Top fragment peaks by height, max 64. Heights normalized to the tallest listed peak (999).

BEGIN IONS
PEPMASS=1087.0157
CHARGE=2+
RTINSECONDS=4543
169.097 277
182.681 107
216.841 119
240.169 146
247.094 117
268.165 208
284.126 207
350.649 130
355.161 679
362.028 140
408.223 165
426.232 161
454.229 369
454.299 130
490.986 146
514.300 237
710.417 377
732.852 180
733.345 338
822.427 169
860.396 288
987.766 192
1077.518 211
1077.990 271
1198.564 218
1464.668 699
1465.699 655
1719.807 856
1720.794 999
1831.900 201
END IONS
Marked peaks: [(268.165, "PAV internal"), (284.126, "b3+"), (355.161, "b4+"), (426.232, "a5+"), (454.229, "b5+"), (732.852, "y14++"), (860.396, "y17++"), (1464.668, "y14+"), (1719.807, "y17+")]
Best candidate: DAPAVPSAPPSYEEATSGEGLK
Match confidence: low
Other candidates: -

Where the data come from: The material is from Mus musculus. Conditions of this sample: material: retina; genotype: wild type; health: healthy; time: postnatal day 38; setting: dark rearing to postnatal day 28, then cyclic light rearing for 9 days; sex: male. The enzyme used for digestion was trypsin. Acquired on Q Exactive with HCD.